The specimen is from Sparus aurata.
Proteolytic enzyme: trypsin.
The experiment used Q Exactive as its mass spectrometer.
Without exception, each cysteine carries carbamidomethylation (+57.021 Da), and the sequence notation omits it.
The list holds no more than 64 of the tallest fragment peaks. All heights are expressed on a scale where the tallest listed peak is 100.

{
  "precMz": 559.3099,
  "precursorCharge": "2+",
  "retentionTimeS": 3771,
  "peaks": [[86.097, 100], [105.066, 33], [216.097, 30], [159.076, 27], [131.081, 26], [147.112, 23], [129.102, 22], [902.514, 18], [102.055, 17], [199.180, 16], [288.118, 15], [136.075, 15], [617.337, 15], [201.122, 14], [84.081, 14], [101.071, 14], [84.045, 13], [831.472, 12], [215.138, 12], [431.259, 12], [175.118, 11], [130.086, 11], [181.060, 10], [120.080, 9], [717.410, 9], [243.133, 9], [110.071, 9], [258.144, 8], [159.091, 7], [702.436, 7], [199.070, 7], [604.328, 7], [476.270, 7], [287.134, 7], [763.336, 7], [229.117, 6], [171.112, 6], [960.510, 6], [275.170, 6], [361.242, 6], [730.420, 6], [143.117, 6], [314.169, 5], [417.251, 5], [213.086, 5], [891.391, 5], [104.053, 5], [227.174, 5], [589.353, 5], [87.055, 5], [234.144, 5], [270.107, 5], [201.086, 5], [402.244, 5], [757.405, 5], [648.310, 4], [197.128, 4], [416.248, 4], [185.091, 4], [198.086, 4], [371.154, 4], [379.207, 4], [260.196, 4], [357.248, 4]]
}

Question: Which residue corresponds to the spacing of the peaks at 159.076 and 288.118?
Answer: The gap amounts to 129.042; the matching residue is glutamate (E) at residue mass 129.043.

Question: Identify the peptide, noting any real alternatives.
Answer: TGEILAEVASK [fairly high]

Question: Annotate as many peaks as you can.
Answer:
84.045 immonium E-H2O
84.081 immonium K-NH3
86.097 immonium L/I
102.055 immonium E
129.102 y1-H2O
130.086 y1-NH3
131.081 a2
147.112 y1
159.076 b2
234.144 y2
258.144 y5-H2O(2+)
270.107 b3-H2O
288.118 b3
314.169 internal LAE
604.328 y6
717.410 y7
Further peaks fit a co-eluting peptide: SQAELIDTIK [z=2] - b2 216.097, y2 260.196, b3 287.134, y3 361.242, y4 476.270, y5 589.353, y6 702.436, y8 902.514